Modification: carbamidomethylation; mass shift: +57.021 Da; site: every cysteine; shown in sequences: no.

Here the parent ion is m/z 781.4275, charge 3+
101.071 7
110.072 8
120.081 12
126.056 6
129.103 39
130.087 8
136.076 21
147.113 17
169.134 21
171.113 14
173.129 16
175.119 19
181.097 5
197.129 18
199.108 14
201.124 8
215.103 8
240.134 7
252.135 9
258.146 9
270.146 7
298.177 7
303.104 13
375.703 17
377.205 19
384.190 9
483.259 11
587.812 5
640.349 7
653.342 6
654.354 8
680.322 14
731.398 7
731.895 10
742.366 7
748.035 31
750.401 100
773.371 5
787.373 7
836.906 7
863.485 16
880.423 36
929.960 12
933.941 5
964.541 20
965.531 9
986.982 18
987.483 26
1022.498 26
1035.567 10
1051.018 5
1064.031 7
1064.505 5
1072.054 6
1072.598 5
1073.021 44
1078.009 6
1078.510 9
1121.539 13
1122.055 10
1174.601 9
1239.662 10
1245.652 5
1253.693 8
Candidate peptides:
1) LKDIDKQYVGFATLPNQVHR: 90%
PTMs: none | Mass error: +2.7 ppm | Explained intensity: 30% | Cleavages seen: 6 of 19 | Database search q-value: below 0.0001 | Protein: Isoform 2 of Septin-5 (SEPTIN5, Q99719-2) | Residues: 26-45
Identified fragments: 101.071: imm(Q), 110.072: imm(H), 120.081: imm(F), 136.076: imm(Y), 175.119: y1, 375.703: y6²⁺, 654.354: b11²⁺, 731.398: b13-H2O²⁺, 731.895: b13-H2O²⁺ isotope, 750.401: y6, 863.485: y7, 964.541: y8, 1035.567: y9, 1239.662: y11

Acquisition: Derived from Homo sapiens. Experimental condition: material: brain tissue; clinical group: idiopathic Parkinson's disease. Protease used: trypsin. Spectra from Q Exactive HF, fragmentation method HCD.